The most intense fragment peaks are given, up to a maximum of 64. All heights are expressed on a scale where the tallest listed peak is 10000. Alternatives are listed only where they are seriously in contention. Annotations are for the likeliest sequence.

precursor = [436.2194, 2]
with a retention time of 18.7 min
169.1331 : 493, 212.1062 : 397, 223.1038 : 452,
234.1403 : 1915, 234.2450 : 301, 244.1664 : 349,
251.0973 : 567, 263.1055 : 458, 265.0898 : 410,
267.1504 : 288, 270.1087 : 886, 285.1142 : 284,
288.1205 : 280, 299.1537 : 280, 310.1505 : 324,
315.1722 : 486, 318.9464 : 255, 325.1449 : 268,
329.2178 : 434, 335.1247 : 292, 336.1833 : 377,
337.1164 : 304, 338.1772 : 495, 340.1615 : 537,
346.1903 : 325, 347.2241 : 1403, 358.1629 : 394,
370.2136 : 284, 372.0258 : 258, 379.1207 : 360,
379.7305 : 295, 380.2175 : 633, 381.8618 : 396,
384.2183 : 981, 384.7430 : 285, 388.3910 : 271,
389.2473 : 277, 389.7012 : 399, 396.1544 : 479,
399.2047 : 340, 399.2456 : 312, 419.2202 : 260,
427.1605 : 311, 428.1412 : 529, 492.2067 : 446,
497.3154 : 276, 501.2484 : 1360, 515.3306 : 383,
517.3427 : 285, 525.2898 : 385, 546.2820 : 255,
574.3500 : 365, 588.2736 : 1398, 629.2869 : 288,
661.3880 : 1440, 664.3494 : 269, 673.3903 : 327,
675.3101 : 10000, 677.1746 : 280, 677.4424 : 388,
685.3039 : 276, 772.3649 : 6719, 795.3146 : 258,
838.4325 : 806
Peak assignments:
338.18  y2 +YR
501.25  y3 +Y
588.27  y4 +S
675.31  y5 +S
772.36  y6 +P
169.13  a2
Leading candidate: VPSSYYR (prob. 98%)
Mass error: +0.8 ppm
Share of listed intensity explained: 44%
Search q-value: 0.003
Protein match: 4-hydroxyphenylpyruvate dioxygenase (Hpd, P32755)
Specificity: one end was not made by the enzyme
Residues the ladder does not order: Y6-R7

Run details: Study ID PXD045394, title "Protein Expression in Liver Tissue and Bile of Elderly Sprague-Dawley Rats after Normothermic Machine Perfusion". The sample material stems from Rattus norvegicus. Sample conditions: strain: Sprague-Dawley; material: liver tissue. The peptides come from proteins digested with trypsin. Source instrument: impact II.